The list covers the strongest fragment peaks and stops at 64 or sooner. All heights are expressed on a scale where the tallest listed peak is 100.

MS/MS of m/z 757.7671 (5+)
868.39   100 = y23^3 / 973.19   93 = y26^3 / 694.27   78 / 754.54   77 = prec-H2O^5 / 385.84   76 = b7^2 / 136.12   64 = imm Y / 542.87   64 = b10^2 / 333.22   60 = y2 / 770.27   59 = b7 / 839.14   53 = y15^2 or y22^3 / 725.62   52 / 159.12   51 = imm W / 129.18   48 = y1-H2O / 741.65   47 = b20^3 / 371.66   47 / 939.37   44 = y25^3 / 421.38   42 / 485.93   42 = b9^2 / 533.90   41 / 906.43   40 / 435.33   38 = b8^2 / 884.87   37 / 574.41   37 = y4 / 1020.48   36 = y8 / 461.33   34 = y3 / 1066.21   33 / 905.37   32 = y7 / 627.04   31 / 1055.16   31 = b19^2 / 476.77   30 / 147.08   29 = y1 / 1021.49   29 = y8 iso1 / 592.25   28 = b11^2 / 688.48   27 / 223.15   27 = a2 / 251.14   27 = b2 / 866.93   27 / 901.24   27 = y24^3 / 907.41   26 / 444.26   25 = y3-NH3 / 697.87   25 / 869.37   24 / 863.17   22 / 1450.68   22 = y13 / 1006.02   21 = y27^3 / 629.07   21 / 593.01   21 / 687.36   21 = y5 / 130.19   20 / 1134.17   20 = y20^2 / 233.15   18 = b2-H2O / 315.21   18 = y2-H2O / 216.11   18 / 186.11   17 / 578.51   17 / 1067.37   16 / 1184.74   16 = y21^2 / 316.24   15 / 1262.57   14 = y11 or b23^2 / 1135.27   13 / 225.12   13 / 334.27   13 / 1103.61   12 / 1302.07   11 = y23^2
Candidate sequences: {"YSAHSSHVTNVSFTHNDSHLISTGGKDMSIIQWK": 0.99}
Calculated monoisotopic mass: 3783.8064 Da
Precursor error: -1.9 ppm
Bond coverage: 18 of 33
From protein: Echinoderm microtubule-associated protein-like 4 (Eml4, Q3UMY5)
Precursor neutral mass: 3783.799 Da
Order not shown by the fragments: Y1-S2, A3-H7, S12-F13, H15-H19, S22-K26, M28-S29

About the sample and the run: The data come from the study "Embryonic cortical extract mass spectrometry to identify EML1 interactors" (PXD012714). The sample comes from Mus musculus. Digestion: trypsin. Peptides were fragmented with HCD and the spectra were recorded on Orbitrap Fusion. Fragment tolerance: 0.5 m/z.